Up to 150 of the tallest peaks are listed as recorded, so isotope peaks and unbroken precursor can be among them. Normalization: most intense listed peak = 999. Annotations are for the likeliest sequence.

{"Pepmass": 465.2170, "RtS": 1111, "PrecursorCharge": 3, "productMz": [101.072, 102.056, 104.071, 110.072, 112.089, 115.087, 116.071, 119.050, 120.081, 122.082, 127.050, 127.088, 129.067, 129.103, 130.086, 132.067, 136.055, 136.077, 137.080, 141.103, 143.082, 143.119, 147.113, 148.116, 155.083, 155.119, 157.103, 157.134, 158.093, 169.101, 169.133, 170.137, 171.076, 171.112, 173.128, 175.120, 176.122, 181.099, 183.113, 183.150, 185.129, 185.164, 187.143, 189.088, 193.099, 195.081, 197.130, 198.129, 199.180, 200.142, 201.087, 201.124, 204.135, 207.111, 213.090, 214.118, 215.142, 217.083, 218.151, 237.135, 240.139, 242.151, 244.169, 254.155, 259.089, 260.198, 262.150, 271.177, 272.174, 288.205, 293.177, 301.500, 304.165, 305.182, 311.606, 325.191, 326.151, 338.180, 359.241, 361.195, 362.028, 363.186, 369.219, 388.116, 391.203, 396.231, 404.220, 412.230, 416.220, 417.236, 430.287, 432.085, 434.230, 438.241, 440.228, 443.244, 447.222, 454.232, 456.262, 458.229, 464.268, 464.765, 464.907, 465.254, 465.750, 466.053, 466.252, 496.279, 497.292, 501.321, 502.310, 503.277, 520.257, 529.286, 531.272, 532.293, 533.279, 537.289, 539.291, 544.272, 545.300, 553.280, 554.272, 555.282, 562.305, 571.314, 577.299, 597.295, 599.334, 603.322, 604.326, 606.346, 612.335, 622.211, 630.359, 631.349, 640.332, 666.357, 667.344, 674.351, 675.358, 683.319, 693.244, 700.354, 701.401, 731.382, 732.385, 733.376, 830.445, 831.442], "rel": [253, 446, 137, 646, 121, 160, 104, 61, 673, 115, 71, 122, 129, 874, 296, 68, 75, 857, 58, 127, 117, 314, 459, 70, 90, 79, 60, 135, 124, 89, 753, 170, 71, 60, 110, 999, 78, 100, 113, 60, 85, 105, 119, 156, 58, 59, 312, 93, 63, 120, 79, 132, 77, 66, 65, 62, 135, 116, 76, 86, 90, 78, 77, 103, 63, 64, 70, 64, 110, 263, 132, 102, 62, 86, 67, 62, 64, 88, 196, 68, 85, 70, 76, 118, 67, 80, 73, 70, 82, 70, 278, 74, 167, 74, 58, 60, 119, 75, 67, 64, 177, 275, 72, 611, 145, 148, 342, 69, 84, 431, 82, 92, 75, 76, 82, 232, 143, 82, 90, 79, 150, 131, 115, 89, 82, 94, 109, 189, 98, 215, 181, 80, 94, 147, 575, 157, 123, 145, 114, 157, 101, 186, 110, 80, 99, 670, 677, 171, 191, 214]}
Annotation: 102.056 imm(E), 112.089 imm(R-NH3), 158.093 y1-NH3, 175.120 y1, 176.122 y1+i, 189.088 a2, 217.083 b2, 271.177 y2-NH3, 288.205 y2, 359.241 y3, 430.287 y4, 501.321 y5, 622.211 b5, 630.359 y6, 693.244 b6, 701.401 y7
Matches:
  SEEEM[Oxidation]AAEAAALR: 0.99
Formula: C55H92N16O24S; Monoisotopic mass: 1392.6191 Da; Intensity explained: 17%; Taxon: Homo sapiens; Order taken from the database: S1-E2, E3-M5

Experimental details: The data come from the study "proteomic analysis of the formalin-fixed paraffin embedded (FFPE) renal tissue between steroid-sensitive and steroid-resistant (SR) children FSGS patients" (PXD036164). The biological material was derived from Homo sapiens. The sample was digested using trypsin. Which instrument and fragmentation? Q Exactive HF and HCD.